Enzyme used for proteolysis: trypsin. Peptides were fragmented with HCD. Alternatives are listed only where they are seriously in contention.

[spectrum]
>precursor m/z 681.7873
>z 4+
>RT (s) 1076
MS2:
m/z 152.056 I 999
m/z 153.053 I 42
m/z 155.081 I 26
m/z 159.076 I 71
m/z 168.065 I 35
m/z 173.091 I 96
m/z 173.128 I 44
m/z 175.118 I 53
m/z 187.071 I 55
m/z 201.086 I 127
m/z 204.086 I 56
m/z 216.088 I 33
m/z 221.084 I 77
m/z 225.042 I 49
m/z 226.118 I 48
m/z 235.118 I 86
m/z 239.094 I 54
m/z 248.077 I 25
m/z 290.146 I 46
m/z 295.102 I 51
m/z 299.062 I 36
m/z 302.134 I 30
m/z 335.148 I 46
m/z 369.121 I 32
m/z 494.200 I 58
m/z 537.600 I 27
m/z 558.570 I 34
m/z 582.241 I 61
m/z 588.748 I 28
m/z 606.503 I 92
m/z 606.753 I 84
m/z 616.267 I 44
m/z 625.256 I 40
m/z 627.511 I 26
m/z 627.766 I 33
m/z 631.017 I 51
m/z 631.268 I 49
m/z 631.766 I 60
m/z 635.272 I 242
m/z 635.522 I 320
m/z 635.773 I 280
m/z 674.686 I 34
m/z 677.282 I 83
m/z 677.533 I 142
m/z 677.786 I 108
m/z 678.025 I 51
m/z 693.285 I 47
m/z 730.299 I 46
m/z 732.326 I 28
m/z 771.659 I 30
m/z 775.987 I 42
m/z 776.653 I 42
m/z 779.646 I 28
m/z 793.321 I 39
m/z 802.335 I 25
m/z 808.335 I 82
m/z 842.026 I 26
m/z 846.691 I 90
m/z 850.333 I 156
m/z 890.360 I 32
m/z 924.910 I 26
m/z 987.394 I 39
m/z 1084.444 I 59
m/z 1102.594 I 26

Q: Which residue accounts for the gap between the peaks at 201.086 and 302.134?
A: The spacing comes out at 101.048. That corresponds to threonine (T), residue mass 101.048.

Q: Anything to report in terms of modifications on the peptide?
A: Yes, report carbamidomethylation on C11 and carbamidomethylation on C23.

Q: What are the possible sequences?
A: AETPHGAEEEC(cam)KAETPHGAEEEC(cam)R (prob. 99%)

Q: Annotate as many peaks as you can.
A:
- a2, 173.09
- y1, 175.12
- b2, 201.09
- b3, 302.13
- y2, 335.15
- y8 2+, 494.20
- y14 3+, 558.57
- y21 4+, 606.50
- y21 4+ M+1, 606.75
- y22 4+, 631.77
- p-H2O 4+, 677.28
- p-NH3 4+, 677.53
- p-NH3 4+ M+1, 677.79
- y12 2+, 693.29
- y19 3+, 730.30
- y20 3+, 775.99
- y21 3+, 808.34
- y22 3+, 842.03
- y7, 850.33
- y8, 987.39
- y9, 1084.44